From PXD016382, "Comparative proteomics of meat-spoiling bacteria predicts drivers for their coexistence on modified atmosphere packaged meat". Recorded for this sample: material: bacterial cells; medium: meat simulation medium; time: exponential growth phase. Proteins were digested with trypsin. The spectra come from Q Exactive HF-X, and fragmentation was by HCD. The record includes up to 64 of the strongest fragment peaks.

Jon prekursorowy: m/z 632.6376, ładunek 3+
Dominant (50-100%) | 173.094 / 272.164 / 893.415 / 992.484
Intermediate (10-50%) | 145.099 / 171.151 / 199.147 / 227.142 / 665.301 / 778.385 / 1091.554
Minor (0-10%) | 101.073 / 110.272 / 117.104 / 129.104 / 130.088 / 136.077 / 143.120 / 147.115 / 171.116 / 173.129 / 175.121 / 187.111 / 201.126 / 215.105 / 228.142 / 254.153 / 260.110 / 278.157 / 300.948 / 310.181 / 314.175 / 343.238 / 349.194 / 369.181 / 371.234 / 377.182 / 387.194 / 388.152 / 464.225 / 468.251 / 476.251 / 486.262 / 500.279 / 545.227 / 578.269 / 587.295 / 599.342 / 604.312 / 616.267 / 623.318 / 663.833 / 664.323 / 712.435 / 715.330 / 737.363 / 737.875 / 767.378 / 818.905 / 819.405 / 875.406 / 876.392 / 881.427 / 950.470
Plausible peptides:
1. VC(cam)YFTANHIDHIDYK	0.90
Modified residues: carbamidomethylation on C2
Molecular formula: C86H122N22O25S
Calculated mass: 1894.8672 Da
Share of listed intensity explained: 5%
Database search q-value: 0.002
Residues the ladder does not order: V1-C2, T5-D13
Ion assignments: y(1)-H2O 129.10; y(1)-NH3 130.09; imm. Y 136.08; y(1) 147.12; b(2) 260.11; y(2) 310.18; y(11) 2+ 663.83; y(12) 2+ 737.36; y(13) 2+ 818.91; y(13) 2+ isotope 819.41; b(14) 2+ 875.41
Another precursor seems to contribute: TAVVDISNDAMK, 2+, precursor 632.33. Ions: b(2) 173.09; b(3) 272.16; y(2) 278.16; y(3) 349.19; b(4) 371.23; y(4) 464.23; b(5) 486.26; y(5) 578.27; y(6) 665.30; y(7) 778.39; y(8) 893.42; y(9) 992.48; y(10) 1091.55